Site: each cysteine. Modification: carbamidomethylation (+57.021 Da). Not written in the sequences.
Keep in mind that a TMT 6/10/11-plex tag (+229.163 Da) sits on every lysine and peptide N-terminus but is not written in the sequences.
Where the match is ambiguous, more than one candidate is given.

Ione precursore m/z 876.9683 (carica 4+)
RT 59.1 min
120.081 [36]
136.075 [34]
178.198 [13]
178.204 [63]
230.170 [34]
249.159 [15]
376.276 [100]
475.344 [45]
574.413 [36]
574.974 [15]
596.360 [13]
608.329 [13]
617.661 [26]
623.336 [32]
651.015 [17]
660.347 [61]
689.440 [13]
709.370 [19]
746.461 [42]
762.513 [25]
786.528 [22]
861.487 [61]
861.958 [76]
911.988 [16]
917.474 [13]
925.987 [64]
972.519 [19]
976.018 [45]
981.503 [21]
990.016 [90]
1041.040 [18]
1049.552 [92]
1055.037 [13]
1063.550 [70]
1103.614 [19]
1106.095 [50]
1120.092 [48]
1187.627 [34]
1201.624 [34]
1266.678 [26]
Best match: RNPQREEIIGNGEQQFIYIEN(deam)GDVVK (highly likely)
Mods: deamidation on N21
Calculated monoisotopic mass: 3503.8414 Da
Backbone bonds with an ion: 12 of 25
From protein: Endoribonuclease LACTB2 (Lactb2, Q99KR3)
Residues: 106-131
Organism: Mus musculus
What each peak is: 376.276 = y1, 990.016 = b15++, 861.958 = b13++, 1063.550 = b16++, 925.987 = b14++, 861.487 = y6, 660.347 = b15+++, 1120.092 = b17++, 475.344 = y2, 746.461 = y5, 120.081 = imm(F), 574.413 = y3, 1201.624 = b18++, 136.075 = imm(Y), 230.170 = cleaved tag, 1266.678 = y9, 617.661 = b14+++, 981.503 = b15-NH3++, 972.519 = y7-H2O, 709.370 = b16+++, 1103.614 = y8, 574.974 = b13+++, 689.440 = y4, 917.474 = b14-NH3++, 1055.037 = b16-NH3++

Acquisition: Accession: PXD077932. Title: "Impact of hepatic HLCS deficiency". Taxonomy: Mus musculus. The enzyme used for digestion was trypsin. Fragmentation: HCD; instrument: Orbitrap Fusion Lumos.